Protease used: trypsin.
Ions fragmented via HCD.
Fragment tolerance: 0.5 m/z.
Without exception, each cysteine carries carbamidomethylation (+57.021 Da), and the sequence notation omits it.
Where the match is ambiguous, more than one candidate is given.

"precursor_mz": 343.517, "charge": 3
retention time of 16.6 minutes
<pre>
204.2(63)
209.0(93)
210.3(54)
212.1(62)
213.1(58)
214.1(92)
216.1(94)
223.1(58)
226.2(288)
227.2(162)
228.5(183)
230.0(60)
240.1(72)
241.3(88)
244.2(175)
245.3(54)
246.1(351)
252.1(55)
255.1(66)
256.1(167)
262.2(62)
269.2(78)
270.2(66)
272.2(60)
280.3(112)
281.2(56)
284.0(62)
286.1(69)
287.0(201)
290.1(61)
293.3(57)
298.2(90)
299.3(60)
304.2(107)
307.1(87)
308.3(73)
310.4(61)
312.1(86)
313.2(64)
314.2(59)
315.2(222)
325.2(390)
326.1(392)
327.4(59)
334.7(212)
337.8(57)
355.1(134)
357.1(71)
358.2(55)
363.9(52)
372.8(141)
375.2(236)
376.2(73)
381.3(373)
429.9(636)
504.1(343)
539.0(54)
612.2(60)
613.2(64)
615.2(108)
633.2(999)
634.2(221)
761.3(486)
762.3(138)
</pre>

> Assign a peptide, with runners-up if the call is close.
GIPKEEAER
Assignment confidence: confident, 99%
Other candidates: nothing close

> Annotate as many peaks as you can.
240.1 = a3, 286.1 = y2-18, 287.0 = y2-17 or y7^3, 357.1 = y3-18, 375.2 = y3, 376.2 = y3 iso1, 381.3 = y6^2, 429.9 = y7^2, 504.1 = y4, 615.2 = y5-18, 633.2 = y5, 634.2 = y5 iso1, 761.3 = y6, 762.3 = y6 iso1

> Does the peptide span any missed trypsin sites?
Total missed: 1 (after K4).